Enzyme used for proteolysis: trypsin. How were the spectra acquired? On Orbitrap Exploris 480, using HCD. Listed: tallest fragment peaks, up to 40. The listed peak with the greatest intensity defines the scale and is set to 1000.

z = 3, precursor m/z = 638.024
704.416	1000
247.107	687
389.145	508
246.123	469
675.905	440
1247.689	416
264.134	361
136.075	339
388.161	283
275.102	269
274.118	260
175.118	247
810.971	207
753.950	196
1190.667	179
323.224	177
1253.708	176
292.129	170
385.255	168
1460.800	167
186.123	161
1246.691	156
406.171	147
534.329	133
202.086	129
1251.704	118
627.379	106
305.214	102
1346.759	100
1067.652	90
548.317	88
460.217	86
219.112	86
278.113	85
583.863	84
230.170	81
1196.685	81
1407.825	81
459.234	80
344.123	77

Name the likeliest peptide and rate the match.
QYNVGPSVSK[TMTpro]YPLR
Assignment confidence: 99%

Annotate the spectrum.
- Y immonium, 136.075
- y(1), 175.118
- a(2), 264.134
- b(2)-H2O, 274.118
- b(2)-NH3, 275.102
- internal YN, 278.113
- b(2), 292.129
- whole tag, 305.214
- y(3), 385.255
- b(3)-H2O, 388.161
- b(3)-NH3, 389.145
- b(3), 406.171
- y(6)++, 534.329
- y(4), 548.317
- y(7)++, 583.863
- y(8)++, 627.379
- y(9)++, 675.905
- y(10)++, 704.416
- y(11)++, 753.950
- y(12)++, 810.971
- y(6), 1067.652
- y(10), 1407.825

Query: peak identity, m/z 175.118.
m/z: 175.118 | Ion: y(1) | Description: the last residue (R), charge 1+

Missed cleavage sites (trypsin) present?
No cut occurred after K10, so the count is 1.

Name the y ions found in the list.
y1, y3, y4, y6, y7, y8, y9, y10, y11 and y12.